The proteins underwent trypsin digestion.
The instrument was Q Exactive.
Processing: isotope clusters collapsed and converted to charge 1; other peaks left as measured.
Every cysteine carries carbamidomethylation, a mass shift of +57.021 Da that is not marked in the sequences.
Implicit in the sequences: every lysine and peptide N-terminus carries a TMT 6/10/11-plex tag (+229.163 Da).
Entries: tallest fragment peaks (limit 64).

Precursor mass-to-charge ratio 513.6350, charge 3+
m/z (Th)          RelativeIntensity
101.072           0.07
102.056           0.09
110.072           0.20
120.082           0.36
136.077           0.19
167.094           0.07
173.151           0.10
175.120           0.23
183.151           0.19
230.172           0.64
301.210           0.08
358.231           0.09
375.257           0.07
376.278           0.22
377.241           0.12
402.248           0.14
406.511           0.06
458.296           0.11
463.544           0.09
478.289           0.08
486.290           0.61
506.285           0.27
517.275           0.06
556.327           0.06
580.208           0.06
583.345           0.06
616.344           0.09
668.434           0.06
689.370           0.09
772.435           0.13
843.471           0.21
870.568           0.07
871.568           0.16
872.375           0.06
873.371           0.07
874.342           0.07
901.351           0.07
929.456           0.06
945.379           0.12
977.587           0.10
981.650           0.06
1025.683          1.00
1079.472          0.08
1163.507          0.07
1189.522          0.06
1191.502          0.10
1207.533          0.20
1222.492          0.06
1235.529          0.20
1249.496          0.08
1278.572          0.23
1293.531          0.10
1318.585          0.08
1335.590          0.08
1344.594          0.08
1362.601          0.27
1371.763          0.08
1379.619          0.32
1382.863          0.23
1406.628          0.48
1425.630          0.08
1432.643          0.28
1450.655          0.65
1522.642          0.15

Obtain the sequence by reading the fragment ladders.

The precursor's neutral mass is 1537.883 Da, given m/z 513.6350 and charge 3+.

Series: y; read from: C-terminus; start: water plus a proton (19.018):
y1 175.120: +156.102 = R
y3 402.248: +227.128 = possibly A + R, or L/I + N, or Q + V
y4 517.275: +115.027 = D
y5 616.344: +99.069 = V
y? 772.435: +156.091 = possibly R, or G + V
y? 843.471: +71.036 = A
Step from the final y ion to the whole peptide (MH+): 695.42 = residues left unassigned

Starting from a proton (1.007), the b series reads from the N-terminus:
b1 301.210: +300.203 = A with the terminal +229.16
b2 358.231: +57.021 = G
b3 486.290: +128.059 = Q
b4 583.345: +97.055 = P

Across the two ladders, b 583.345 to the complement of y 843.471: 113.08 = L/I

From these steps alone: AGQPLA[156.091]VD[227.128]R. L is written for L/I.

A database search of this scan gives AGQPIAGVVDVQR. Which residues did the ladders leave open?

156.091: GV, 156.090 by calculation
227.128: VQ, 227.127 by calculation
The peptide's calculated mass is 1537.878 Da.

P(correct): 99%
Assigned peaks: y1 = 175.12 | y3 = 402.25 | y4 = 517.28 | y5 = 616.34 | y7 = 772.44 | y8 = 843.47 | b1 = 301.21 | b2 = 358.23 | b3 = 486.29 | b4 = 583.35 | a3 = 458.30 | imm. Q = 101.07 | whole tag = 230.17